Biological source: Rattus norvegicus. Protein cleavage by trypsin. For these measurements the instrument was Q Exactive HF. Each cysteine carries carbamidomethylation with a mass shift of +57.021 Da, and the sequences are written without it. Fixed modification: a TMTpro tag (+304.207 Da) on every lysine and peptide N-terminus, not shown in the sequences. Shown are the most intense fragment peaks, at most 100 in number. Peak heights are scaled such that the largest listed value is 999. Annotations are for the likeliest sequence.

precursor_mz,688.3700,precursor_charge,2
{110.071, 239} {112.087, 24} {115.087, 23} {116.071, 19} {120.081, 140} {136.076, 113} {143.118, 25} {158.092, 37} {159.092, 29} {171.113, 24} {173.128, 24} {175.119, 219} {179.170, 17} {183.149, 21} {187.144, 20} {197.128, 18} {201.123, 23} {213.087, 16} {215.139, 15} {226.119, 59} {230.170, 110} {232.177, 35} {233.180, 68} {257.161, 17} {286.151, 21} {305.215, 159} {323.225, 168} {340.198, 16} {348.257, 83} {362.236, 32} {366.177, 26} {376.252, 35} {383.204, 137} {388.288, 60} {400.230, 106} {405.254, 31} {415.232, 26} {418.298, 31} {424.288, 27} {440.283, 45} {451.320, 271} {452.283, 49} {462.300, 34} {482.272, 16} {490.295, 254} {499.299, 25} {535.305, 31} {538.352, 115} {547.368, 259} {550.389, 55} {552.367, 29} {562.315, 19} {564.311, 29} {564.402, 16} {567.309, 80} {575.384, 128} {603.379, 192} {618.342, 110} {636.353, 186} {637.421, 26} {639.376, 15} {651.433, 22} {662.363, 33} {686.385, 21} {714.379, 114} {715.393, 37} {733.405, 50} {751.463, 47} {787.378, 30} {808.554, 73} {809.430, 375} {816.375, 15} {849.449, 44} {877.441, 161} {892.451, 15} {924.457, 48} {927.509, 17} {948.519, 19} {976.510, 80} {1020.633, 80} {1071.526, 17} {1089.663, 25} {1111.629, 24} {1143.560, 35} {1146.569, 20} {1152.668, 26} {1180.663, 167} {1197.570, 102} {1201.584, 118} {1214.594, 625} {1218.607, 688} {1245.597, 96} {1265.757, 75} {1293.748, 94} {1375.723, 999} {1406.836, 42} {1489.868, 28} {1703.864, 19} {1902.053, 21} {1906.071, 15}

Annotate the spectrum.
175.12 (y1 +R); 400.23 (y3 +PQ); 499.30 (y4 +V); 662.36 (y5 +Y); 809.43 (y6 +F); 924.46 (y7 +D); 452.28 (b1 +F); 567.31 (b2 +D); 714.38 (b3 +F); 877.44 (b4 +Y); 976.51 (b5 +V); 158.09 (y1-NH3); 286.15 (y2-NH3); 383.20 (y3-NH3); 482.27 (y4-NH3); 424.29 (a1); 686.39 (a3); 849.45 (a4); 948.52 (a5); 112.09 (imm R-NH3); 120.08 (imm F); 136.08 (imm Y); 305.22 (whole tag)

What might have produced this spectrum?
- FDFYVPQR	0.99

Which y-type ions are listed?
y1, y3, y4, y5, y6 and y7.

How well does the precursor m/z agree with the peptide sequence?
Calculation gives m/z 688.3701, hence an error of -0.2 ppm.